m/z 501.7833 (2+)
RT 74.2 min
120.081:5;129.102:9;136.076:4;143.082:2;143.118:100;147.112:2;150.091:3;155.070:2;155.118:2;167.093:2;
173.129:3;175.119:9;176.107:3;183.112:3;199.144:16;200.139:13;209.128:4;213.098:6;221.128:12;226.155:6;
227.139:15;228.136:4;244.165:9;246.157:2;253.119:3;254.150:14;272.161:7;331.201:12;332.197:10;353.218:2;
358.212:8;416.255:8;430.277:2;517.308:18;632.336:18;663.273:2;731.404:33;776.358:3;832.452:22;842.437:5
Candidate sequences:
* [+57.0215]-LTVDSAIAR - 0.85
Error: +1.5 ppm
Matched intensity: 59%
Cleavages seen: 7 of 8
Species: Homo sapiens
Measured neutral mass: 1001.552 Da
Stretches of unproven order: A6-I7
Matched peaks:
* 143.118 = a1
* 175.119 = y1
* 244.165 = a2
* 246.157 = y2
* 254.150 = b2-H2O
* 272.161 = b2
* 353.218 = b3-H2O
* 430.277 = y4
* 517.308 = y5
* 632.336 = y6
* 731.404 = y7
* 832.452 = y8

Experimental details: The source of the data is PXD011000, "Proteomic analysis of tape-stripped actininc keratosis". The analysed material came from Homo sapiens. The sample: material: skin stratum corneum (tape strip); clinical group: normal skin. Protein cleavage by trypsin. Instrument: Q Exactive; fragmentation: HCD.